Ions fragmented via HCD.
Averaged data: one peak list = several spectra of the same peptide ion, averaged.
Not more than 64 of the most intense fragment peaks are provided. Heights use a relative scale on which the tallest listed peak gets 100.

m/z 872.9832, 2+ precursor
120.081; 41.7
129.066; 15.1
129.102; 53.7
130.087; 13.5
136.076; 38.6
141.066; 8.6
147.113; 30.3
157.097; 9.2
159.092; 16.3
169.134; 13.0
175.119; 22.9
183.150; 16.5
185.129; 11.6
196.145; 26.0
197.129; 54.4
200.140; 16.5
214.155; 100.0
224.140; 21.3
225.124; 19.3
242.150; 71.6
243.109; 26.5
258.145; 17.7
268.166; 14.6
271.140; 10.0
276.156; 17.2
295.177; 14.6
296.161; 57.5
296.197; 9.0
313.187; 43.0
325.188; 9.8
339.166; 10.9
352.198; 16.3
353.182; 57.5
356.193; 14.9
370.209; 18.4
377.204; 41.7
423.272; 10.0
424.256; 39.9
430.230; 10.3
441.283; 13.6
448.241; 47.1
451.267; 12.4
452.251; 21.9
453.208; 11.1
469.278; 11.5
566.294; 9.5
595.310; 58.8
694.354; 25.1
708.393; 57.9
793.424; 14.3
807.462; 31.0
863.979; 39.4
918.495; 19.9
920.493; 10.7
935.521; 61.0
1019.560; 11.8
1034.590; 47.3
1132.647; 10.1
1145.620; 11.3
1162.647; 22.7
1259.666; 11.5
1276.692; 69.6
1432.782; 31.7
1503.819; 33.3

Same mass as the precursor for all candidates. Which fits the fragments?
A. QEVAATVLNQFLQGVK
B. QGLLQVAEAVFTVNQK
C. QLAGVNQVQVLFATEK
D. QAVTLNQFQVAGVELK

QLAGVNQVQVLFATEK (C).

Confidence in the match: firm
Interpreted peaks: 147.113 = y1; 276.156 = y2; 377.204 = y3; 448.241 = y4; 595.310 = y5; 708.393 = y6; 807.462 = y7; 935.521 = y8; 1034.590 = y9; 1162.647 = y10; 1276.692 = y11; 1432.782 = y13; 1503.819 = y14; 242.150 = b2; 313.187 = b3; 370.209 = b4; 469.278 = b5; 129.102 = y1-H2O; 130.087 = y1-NH3; 258.145 = y2-H2O; 430.230 = y4-H2O; 918.495 = y8-NH3; 1145.620 = y10-NH3; 1259.666 = y11-NH3; 224.140 = b2-H2O; 225.124 = b2-NH3; 295.177 = b3-H2O; 296.161 = b3-NH3; 352.198 = b4-H2O; 353.182 = b4-NH3; 451.267 = b5-H2O; 452.251 = b5-NH3; 566.294 = b6-NH3; 694.354 = b7-NH3; 793.424 = b8-NH3; 920.493 = b9-H2O; 1019.560 = b10-H2O; 1132.647 = b11-H2O; 214.155 = a2; 441.283 = a5; 863.979 = parent-H2O++; 129.066 = int(AG); 157.097 = int(GV); 185.129 = int(LA); 243.109 = int(NQ); 271.140 = int(GVN); 356.193 = int(QVQ); 120.081 = immonium F